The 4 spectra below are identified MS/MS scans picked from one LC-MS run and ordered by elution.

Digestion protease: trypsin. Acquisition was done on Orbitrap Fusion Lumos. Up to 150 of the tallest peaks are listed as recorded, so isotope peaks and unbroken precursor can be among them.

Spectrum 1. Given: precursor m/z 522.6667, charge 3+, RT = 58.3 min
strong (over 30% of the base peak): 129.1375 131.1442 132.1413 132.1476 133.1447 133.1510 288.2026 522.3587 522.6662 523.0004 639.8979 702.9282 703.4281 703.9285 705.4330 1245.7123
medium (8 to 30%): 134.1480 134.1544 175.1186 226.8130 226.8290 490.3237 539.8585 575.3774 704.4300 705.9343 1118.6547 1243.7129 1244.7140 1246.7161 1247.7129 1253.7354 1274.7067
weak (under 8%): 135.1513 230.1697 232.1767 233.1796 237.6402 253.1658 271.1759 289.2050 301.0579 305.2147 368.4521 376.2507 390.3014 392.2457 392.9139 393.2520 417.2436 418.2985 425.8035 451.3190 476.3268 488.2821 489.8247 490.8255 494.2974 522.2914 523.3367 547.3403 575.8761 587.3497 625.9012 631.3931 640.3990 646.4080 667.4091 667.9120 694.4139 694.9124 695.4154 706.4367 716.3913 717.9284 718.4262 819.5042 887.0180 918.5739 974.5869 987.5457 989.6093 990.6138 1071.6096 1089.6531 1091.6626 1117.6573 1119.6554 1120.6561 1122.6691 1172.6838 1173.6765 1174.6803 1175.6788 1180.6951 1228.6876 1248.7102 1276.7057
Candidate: (+304.21)-LK(+304.21)EVAEIR (99%)
Assigned peaks:
129.14 reporter ion
131.14 reporter ion
132.14 reporter ion
132.15 reporter ion
133.14 reporter ion
133.15 reporter ion
134.15 reporter ion
134.15 reporter ion
135.15 reporter ion
175.12 y1
271.18 y2-NH3
288.20 y2
289.21 y2 isotope
305.21 cleaved tag
390.30 a1
417.24 y3
418.30 b1
425.80 b2++
488.28 y4
490.32 b3++
490.83 b3++ isotope
522.67 p+++
523.00 p+++ isotope
523.34 p+++ 2nd isotope
539.86 b4++
575.38 b5++
575.88 b5++ isotope
587.35 y5
639.90 b6++
640.40 b6++ isotope
716.39 y6

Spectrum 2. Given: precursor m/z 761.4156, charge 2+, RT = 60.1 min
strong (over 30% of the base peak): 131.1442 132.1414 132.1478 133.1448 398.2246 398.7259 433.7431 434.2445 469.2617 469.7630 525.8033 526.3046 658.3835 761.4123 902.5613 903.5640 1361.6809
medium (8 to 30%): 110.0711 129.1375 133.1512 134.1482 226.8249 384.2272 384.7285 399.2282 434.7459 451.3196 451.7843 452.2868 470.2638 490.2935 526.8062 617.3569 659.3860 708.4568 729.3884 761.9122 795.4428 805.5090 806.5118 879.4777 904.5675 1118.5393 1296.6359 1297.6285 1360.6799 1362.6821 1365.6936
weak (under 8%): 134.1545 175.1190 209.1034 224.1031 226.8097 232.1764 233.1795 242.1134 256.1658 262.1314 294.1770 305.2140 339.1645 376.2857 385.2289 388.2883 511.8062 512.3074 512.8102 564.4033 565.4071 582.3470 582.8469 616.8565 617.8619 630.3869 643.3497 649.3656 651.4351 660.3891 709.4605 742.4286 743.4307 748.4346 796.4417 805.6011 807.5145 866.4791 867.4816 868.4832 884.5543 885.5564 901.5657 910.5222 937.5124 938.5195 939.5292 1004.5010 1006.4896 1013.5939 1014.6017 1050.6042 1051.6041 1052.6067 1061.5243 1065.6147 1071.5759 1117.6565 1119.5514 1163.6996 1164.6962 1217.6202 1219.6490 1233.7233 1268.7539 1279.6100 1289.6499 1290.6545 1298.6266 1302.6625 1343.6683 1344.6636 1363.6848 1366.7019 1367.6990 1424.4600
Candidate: (+304.21)-VGGMVMPGSVQR (90%)
Assigned peaks:
129.14 reporter ion
131.14 reporter ion
132.14 reporter ion
132.15 reporter ion
133.14 reporter ion
133.15 reporter ion
134.15 reporter ion
134.15 reporter ion
175.12 y1
305.21 cleaved tag
376.29 a1
643.35 y6
649.37 b4
748.43 b5
761.41 p++
761.91 p++ isotope
879.48 b6
1004.50 y9
1061.52 y10
1118.54 y11
1119.55 y11 isotope
1219.65 b10

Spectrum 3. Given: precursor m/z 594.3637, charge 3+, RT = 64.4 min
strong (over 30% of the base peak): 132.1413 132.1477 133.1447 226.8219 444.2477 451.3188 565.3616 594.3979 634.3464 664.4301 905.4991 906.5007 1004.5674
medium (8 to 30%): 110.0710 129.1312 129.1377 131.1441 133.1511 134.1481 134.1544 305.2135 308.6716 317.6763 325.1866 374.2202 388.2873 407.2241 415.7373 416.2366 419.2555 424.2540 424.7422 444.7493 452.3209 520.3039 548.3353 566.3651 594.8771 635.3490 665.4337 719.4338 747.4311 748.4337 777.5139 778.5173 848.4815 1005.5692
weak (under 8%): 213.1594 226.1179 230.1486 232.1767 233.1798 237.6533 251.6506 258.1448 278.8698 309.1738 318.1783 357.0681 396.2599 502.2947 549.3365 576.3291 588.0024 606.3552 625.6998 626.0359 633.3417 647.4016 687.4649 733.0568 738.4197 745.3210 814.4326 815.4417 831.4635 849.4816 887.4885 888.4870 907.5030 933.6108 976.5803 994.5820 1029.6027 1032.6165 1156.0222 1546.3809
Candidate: (+304.21)-NTNITGVIVNK(+304.21) (99%)
Assigned peaks:
129.13 reporter ion
129.14 reporter ion
131.14 reporter ion
132.14 reporter ion
132.15 reporter ion
133.14 reporter ion
133.15 reporter ion
134.15 reporter ion
134.15 reporter ion
213.16 internal-VI
258.14 internal-TGV
305.21 cleaved tag
419.26 b1
451.32 y1
452.32 y1 isotope
502.29 b2-H2O
520.30 b2
548.34 y2-NH3
549.34 y2-NH3 isotope
565.36 y2
566.37 y2 isotope
606.36 a3
634.35 b3
635.35 b3 isotope
647.40 y3-NH3
664.43 y3
665.43 y3 isotope
719.43 a4
747.43 b4
748.43 b4 isotope
777.51 y4
778.52 y4 isotope
848.48 b5
849.48 b5 isotope
887.49 b6-H2O
905.50 b6
906.50 b6 isotope
907.50 b6 2nd isotope
933.61 y6
1004.57 b7
1005.57 b7 isotope

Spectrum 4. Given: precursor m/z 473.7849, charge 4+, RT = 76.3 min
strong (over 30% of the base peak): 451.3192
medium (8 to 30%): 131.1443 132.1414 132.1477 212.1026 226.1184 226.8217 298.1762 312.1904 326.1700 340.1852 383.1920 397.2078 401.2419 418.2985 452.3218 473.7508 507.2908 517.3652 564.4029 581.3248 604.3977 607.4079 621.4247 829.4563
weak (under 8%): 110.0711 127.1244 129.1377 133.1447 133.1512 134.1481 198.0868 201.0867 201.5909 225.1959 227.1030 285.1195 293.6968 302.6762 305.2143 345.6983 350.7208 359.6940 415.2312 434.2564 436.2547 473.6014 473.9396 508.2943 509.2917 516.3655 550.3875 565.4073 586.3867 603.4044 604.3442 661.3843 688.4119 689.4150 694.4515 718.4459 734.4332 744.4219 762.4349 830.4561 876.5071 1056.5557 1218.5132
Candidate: (+304.21)-MAPPQISAEVLK(+304.21) (99%)
Assigned peaks:
127.12 reporter ion
129.14 reporter ion
131.14 reporter ion
132.14 reporter ion
132.15 reporter ion
133.14 reporter ion
133.15 reporter ion
134.15 reporter ion
305.21 cleaved tag
436.25 b1
451.32 y1
452.32 y1 isotope
507.29 b2
508.29 b2 isotope
564.40 y2
565.41 y2 isotope
604.34 b3
829.46 b5
830.46 b5 isotope